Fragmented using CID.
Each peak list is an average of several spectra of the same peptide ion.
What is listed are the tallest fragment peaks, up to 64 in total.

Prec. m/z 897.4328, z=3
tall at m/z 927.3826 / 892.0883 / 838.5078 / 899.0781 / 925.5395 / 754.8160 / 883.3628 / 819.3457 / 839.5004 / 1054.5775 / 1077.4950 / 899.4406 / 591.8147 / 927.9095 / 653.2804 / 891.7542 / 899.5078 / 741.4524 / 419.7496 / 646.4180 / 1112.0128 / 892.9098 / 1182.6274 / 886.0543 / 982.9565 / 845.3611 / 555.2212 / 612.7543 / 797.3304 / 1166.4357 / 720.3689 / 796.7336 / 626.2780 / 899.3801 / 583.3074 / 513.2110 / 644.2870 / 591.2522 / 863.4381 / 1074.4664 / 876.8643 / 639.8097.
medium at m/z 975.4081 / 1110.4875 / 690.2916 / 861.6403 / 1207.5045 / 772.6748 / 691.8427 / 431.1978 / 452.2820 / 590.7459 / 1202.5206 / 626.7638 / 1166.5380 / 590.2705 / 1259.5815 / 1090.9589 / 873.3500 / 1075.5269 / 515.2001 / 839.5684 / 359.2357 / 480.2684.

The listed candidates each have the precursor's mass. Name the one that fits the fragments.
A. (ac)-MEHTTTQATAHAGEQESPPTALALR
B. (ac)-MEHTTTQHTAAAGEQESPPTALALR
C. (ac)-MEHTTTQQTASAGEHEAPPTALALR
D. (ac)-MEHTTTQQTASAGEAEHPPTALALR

Selected: B, (ac)-MEHTTTQHTAAAGEQESPPTALALR. Per candidate, the matched b and y ions number 17 for A, 19 for B, 8 for C and 8 for D.

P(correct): 99%
Fragment annotation: [(359.2357, "y3"), (419.7496, "y8++"), (480.2684, "internal-PPTAL"), (555.2212, "b9++"), (583.3074, "y11-NH3++"), (590.7459, "b10++"), (591.2522, "b10++ 13C"), (591.8147, "y11++"), (626.2780, "b11++"), (653.2804, "b12-NH3++"), (690.2916, "b13++"), (720.3689, "y14++"), (741.4524, "y7"), (754.8160, "b14++"), (796.7336, "y23+++"), (838.5078, "y8"), (839.5004, "y8 13C"), (883.3628, "b16++"), (891.7542, "p-NH3+++"), (925.5395, "y9"), (975.4081, "b18++"), (1054.5775, "y10"), (1074.4664, "b20++"), (1075.5269, "y21++"), (1166.5380, "b22++"), (1182.6274, "y11")]